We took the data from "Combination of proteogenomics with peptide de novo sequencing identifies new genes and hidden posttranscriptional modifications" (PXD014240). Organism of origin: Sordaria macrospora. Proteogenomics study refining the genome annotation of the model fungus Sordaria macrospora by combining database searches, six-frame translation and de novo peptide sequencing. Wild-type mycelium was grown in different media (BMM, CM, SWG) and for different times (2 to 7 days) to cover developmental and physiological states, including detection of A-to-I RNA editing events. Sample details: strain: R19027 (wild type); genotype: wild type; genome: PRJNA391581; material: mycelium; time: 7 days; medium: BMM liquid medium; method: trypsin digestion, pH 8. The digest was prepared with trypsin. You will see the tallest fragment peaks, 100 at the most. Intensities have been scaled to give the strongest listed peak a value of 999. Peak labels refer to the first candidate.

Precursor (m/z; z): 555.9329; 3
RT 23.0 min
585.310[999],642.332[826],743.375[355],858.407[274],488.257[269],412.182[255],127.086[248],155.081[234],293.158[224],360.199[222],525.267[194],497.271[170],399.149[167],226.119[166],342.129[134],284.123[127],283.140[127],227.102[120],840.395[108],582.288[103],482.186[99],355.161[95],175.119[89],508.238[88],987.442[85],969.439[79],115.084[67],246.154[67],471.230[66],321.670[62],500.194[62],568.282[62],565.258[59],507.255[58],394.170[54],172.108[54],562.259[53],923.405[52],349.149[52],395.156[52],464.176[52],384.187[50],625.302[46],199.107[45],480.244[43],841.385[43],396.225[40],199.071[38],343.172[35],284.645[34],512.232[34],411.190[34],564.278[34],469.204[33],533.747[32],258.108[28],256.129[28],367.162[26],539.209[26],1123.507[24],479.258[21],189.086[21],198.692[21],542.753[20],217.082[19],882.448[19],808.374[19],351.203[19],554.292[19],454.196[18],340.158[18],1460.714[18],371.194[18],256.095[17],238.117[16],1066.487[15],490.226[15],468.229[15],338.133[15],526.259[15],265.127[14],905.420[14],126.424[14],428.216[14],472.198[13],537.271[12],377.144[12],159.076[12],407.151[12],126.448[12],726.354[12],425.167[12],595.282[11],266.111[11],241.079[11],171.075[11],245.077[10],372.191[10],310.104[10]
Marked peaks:
| m/z | ion |
|---|---|
| 175.119 | y1 |
| 246.154 | y2 |
| 360.199 | y3 |
| 488.257 | y4 |
| 585.310 | y5 |
| 293.158 | y5(2+) |
| 642.332 | y6 |
| 321.670 | y6(2+) |
| 743.375 | y7 |
| 372.191 | y7(2+) |
| 858.407 | y8 |
| 987.442 | y9 |
| 542.753 | y10(2+) |
| 155.081 | b2 |
| 283.140 | b3 |
| 412.182 | b4 |
| 525.267 | b5 |
| 582.288 | b6 |
| 923.405 | b9 |
| 343.172 | y3-NH3 |
| 471.230 | y4-NH3 |
| 568.282 | y5-NH3 |
| 284.645 | y5-NH3(2+) |
| 625.302 | y6-NH3 |
| 726.354 | y7-NH3 |
| 840.395 | y8-H2O |
| 841.385 | y8-NH3 |
| 969.439 | y9-H2O |
| 1066.487 | y10-H2O |
| 533.747 | y10-H2O(2+) |
| 1123.507 | y11-H2O |
| 562.259 | y11-H2O(2+) |
| 265.127 | b3-H2O |
| 266.111 | b3-NH3 |
| 394.170 | b4-H2O |
| 395.156 | b4-NH3 |
| 507.255 | b5-H2O |
| 508.238 | b5-NH3 |
| 564.278 | b6-H2O |
| 565.258 | b6-NH3 |
| 127.086 | a2 |
| 384.187 | a4 |
| 497.271 | a5 |
| 554.292 | a6 |
| 159.076 | int TG |
| 189.086 | int DT-CO |
| 199.071 | int DT-H2O |
| 199.107 | int PE-CO |
| 217.082 | int DT |
| 226.119 | int PQ |
| 227.102 | int PE |
| 238.117 | int TGP-H2O |
| 245.077 | int ED |
| 256.129 | int TGP |
| 258.108 | int QE |
| 284.123 | int GPE |
| 342.129 | int PED |
| 355.161 | int PQE |
| 371.194 | int QEI |
| 399.149 | int GPED |
| 428.216 | int QEIG |
| 500.194 | int PEDTG |
Top hit: GPQEIGPEDTGPQNAR (firm)
Mods: none; Chemical formula: C68H108N22O27; Error: +0.9 ppm; Intensity explained: 88%; Bond coverage: 14 of 15; Source protein: Uncharacterized protein (SMACR_00183, A0A8S9A7U9); Protein positions: 460-475; Taxon: Sordaria macrospora; Stretches of unproven order: G1-P2